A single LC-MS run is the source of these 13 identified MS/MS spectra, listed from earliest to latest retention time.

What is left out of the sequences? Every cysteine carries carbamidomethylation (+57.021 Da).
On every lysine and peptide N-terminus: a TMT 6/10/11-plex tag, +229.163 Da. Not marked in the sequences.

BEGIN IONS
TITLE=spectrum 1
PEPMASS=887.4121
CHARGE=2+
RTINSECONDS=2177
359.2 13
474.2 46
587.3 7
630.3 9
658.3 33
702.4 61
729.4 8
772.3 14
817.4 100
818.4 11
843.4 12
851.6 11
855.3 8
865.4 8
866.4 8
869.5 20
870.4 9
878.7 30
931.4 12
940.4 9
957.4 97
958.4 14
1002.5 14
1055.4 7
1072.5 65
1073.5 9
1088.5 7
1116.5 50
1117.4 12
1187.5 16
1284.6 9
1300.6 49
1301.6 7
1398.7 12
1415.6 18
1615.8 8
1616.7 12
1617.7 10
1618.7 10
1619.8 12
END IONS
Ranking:
1. EDLDDNANPANGSGR	99%
Source protein: Protein phosphatase 1 regulatory subunit 3A (Ppp1r3a, Q99MR9)
Identified fragments:
359.2 b1+
474.2 b2+
587.3 b3+
658.3 y7+
702.4 b4+
772.3 y8+
817.4 b5+
818.4 b5+ 13C
843.4 y9+
878.7 p-H2O++
931.4 b6+
940.4 y10-NH3+
957.4 y10+
958.4 y10+ 13C
1002.5 b7+
1055.4 y11-NH3+
1072.5 y11+
1073.5 y11+ 13C
1088.5 a8+
1116.5 b8+
1117.4 b8+ 13C
1187.5 y12+
1284.6 b10+
1300.6 y13+
1301.6 y13+ 13C
1398.7 b11+
1415.6 y14+

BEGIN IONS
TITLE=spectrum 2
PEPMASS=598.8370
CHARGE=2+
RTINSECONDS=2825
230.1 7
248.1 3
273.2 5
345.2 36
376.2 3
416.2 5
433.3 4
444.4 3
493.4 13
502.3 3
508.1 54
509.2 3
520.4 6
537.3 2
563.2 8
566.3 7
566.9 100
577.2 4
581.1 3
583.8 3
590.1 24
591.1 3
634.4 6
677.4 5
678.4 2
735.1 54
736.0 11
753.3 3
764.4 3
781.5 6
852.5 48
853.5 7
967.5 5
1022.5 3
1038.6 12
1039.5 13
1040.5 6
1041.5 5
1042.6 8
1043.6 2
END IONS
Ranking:
1. DAFNSGK	99%
Identified fragments:
345.2 b1+
376.2 y1+
416.2 b2+
433.3 y2+
502.3 y3-H2O+
520.4 y3+
563.2 b3+
590.1 p-H2O++
634.4 y4+
677.4 b4+
678.4 b4+ 13C
781.5 y5+
852.5 y6+
853.5 y6+ 13C

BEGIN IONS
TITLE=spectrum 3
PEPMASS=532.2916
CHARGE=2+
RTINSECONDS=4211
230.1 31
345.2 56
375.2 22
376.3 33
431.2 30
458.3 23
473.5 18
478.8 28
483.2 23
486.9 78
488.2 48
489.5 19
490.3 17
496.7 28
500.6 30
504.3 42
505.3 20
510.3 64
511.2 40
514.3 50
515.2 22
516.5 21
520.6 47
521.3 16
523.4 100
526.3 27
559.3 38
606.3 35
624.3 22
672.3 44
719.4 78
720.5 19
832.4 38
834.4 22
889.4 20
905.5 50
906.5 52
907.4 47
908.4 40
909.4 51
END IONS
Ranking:
1. DLTLCGR	99%
Source protein: Pantothenate kinase 2, mitochondrial (Pank2, Q7M753)
Identified fragments:
345.2 b1+
375.2 y3-NH3+
458.3 b2+
523.4 p-H2O++
559.3 b3+
606.3 y5+
672.3 b4+
719.4 y6+
720.5 y6+ 13C
832.4 b5+
889.4 b6+

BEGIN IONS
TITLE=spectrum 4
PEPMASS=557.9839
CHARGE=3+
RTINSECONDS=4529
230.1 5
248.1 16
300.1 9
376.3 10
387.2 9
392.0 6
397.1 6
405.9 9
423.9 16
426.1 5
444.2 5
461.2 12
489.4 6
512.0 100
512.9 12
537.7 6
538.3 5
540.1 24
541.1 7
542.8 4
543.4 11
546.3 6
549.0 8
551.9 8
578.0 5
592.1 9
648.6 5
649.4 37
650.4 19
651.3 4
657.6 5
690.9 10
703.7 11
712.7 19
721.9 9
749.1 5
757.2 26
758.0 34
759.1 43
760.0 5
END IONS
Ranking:
1. FQDEITYGLK	90%
Source protein: Protein bassoon (Bsn, O88737)
Identified fragments:
376.3 y1+
405.9 y5++
489.4 y2+
546.3 y3+

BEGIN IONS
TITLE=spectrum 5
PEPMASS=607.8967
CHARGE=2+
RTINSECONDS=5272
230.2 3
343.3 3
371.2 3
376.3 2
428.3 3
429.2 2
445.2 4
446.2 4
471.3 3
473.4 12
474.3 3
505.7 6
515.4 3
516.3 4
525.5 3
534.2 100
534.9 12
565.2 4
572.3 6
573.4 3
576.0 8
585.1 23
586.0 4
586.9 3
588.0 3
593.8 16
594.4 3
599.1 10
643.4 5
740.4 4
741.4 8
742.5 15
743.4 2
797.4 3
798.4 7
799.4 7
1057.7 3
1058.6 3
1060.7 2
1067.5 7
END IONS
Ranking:
1. LQTAVPK	90%
Source protein: Caldesmon 1 (Cald1, E9QA15)
Identified fragments:
343.3 b1+
376.3 y1+
471.3 b2+
473.4 y2+
474.3 y2+ 13C
599.1 p-H2O++
742.5 b5+
743.4 b5+ 13C

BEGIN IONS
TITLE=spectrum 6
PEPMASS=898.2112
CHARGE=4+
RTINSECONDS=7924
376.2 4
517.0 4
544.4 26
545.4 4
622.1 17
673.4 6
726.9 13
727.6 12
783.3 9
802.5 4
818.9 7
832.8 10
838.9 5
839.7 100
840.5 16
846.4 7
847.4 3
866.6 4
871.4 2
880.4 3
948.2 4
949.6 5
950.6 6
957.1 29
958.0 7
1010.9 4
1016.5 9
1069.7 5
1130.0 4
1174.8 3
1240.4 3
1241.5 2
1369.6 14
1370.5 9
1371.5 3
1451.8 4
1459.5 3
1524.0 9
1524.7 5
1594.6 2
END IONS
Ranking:
1. EQSTKPIPLPQPPPCEGDNDEEEPAK	90%
Source protein: Rho guanine nucleotide exchange factor 12 (Arhgef12, Q8R4H2)
Identified fragments:
376.2 y1+
517.0 b5++
544.4 y3+
545.4 y3+ 13C
622.1 b7++
673.4 y4+
726.9 b9++
802.5 y5+
839.7 b11++
957.1 y15++
1069.7 y17++
1174.8 y19++
1459.5 b22++
1524.0 b23++

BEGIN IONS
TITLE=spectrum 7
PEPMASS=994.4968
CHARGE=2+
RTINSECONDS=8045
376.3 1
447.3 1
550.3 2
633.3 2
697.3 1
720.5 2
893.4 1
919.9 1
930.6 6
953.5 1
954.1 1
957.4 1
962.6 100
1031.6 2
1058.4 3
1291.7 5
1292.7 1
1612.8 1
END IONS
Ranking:
1. CCM[Oxidation]PYTPICIAK	90%
Source protein: Xaa-Pro aminopeptidase 1 (Xpnpep1, Q6P1B1)
Identified fragments:
376.3 y1+
447.3 y2+
550.3 b2+
697.3 b3+
720.5 y4+
930.6 y6+
957.4 b5+
1058.4 b6+
1291.7 y9+
1292.7 y9+ 13C
1612.8 b11+

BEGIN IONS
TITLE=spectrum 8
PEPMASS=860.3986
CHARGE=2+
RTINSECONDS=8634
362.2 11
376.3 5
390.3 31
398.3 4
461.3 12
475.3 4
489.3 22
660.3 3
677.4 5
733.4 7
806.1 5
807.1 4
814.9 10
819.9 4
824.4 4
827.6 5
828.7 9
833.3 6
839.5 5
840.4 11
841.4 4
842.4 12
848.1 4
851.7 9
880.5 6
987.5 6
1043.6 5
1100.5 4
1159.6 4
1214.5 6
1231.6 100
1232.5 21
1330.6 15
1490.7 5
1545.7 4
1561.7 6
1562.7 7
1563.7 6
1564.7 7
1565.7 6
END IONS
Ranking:
1. CVPFFYGGCGGNR	99%
Source protein: Amyloid-beta precursor protein (App, P12023)
Identified fragments:
362.2 a1+
390.3 b1+
461.3 a2+
489.3 b2+
660.3 y7-NH3+
677.4 y7+
733.4 b4+
840.4 y8+
841.4 y8+ 13C
851.7 p-H2O++
880.5 b5+
987.5 y9+
1043.6 b6+
1100.5 b7+
1214.5 y11-NH3+
1231.6 y11+
1232.5 y11+ 13C
1330.6 y12+
1545.7 b12+

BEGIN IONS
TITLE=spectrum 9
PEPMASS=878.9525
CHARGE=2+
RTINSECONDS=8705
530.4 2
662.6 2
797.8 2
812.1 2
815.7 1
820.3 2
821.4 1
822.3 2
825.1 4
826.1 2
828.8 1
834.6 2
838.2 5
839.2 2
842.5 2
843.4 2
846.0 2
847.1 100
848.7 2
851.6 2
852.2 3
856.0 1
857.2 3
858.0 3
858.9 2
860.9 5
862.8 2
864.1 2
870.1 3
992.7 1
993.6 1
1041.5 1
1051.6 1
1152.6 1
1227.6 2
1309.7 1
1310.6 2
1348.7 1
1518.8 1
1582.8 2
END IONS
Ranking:
1. DM[Oxidation]LTQTYELIER	90%
Source protein: General transcription factor 3C polypeptide 1 (Gtf3c1, Q8K284)
Identified fragments:
822.3 y6+
870.1 p-H2O++

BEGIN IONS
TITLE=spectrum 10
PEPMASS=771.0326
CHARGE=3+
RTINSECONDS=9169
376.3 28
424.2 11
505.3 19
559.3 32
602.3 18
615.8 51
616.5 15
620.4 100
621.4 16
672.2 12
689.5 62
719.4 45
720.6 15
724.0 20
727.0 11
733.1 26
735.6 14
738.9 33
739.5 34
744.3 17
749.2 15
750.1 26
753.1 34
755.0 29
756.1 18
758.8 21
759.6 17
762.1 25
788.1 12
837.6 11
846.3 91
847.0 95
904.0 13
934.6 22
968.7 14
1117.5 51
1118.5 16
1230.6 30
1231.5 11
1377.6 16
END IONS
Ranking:
1. YM[Oxidation]ADM[Oxidation]DELFSQVDEK	99%
Source protein: E3 ubiquitin-protein ligase CHIP (Stub1, Q9WUD1)
Identified fragments:
376.3 y1+
424.2 y5++
505.3 y2+
559.3 b7++
602.3 y3-H2O+
615.8 b8++
620.4 y3+
621.4 y3+ 13C
689.5 b9++
719.4 y4+
720.6 y4+ 13C
724.0 b10-H2O++
733.1 b10++
788.1 b11-H2O++
837.6 b12-H2O++
846.3 b12++
904.0 b13++
934.6 y6+
968.7 b14++
1117.5 b7+
1118.5 b7+ 13C
1230.6 b8+
1231.5 b8+ 13C
1377.6 b9+

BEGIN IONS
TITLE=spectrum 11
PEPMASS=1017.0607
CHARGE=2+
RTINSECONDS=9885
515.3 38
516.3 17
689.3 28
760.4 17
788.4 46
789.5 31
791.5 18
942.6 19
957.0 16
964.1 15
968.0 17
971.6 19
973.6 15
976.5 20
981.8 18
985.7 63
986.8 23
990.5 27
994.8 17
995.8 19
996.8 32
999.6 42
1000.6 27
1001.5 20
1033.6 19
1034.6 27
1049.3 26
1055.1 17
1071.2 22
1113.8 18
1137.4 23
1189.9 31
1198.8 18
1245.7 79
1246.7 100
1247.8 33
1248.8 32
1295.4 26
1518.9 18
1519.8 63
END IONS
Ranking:
1. GIDSSVPDIESLSQK	90%
Source protein: Remodeling and spacing factor 1 (Rsf1, E9PWW9)
Identified fragments:
515.3 b3+
516.3 b3+ 13C
689.3 b5+
760.4 a6+
788.4 b6+
791.5 y5+
1033.6 y7+
1245.7 y9+
1518.9 y12+

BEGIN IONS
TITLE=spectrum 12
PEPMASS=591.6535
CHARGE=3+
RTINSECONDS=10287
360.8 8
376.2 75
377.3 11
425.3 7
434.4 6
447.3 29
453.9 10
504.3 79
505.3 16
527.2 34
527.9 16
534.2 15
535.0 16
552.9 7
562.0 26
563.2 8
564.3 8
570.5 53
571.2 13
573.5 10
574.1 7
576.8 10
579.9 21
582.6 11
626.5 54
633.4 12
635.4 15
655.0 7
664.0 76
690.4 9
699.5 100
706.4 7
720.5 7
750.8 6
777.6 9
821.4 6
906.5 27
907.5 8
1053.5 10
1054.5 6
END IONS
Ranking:
1. EFSIAEFSEGAK	99%
Source protein: m-AAA protease-interacting protein 1, mitochondrial (Maip1, Q8BHE8)
Identified fragments:
360.8 y5++
376.2 y1+
377.3 y1+ 13C
425.3 y6-H2O++
434.4 y6++
447.3 y2+
453.9 b6++
504.3 y3+
505.3 y3+ 13C
527.2 b7++
534.2 y8++
562.0 b8-H2O++
570.5 b8++
626.5 b9-H2O++
633.4 y4+
635.4 b9++
655.0 b10-H2O++
664.0 b10++
690.4 b11-H2O++
699.5 b11++
706.4 b4+
720.5 y5+
777.6 b5+
906.5 b6+
907.5 b6+ 13C
1053.5 b7+
1054.5 b7+ 13C

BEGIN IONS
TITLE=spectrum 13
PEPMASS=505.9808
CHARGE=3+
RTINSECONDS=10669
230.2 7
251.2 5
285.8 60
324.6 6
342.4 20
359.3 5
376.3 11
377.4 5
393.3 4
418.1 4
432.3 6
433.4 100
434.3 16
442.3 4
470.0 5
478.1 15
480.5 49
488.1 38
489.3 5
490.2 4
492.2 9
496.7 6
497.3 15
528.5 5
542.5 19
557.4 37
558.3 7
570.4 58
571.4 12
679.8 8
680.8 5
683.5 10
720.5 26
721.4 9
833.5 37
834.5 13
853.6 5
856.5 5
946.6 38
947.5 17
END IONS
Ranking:
1. VIDYILHGK	99%
Identified fragments:
285.8 y3++
342.4 y4++
376.3 y1+
433.4 y2+
434.3 y2+ 13C
442.3 b2+
480.5 y6++
542.5 b7++
557.4 b3+
558.3 b3+ 13C
570.4 y3+
571.4 y3+ 13C
683.5 y4+
720.5 b4+
721.4 b4+ 13C
833.5 b5+
834.5 b5+ 13C
946.6 b6+
947.5 b6+ 13C

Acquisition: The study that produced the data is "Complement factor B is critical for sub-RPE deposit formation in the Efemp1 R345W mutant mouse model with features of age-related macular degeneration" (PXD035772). Sample source (organism): Mus musculus. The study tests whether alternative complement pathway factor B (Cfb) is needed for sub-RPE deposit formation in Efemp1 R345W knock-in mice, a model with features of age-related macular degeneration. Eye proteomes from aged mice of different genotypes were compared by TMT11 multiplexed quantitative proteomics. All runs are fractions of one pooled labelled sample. Whole eyes minus lens; reduction, alkylation, ethanol-chloroform precipitation, trypsin digestion, TMT11 labelling, pooled, high-pH reversed-phase fractionation into 12 fractions, SPS-MS3 on Orbitrap Fusion Lumos. Enzyme used for proteolysis: trypsin. Fragmentation was carried out by CID, with Orbitrap Fusion Lumos as the instrument. Fragment tolerance: 0.5 m/z.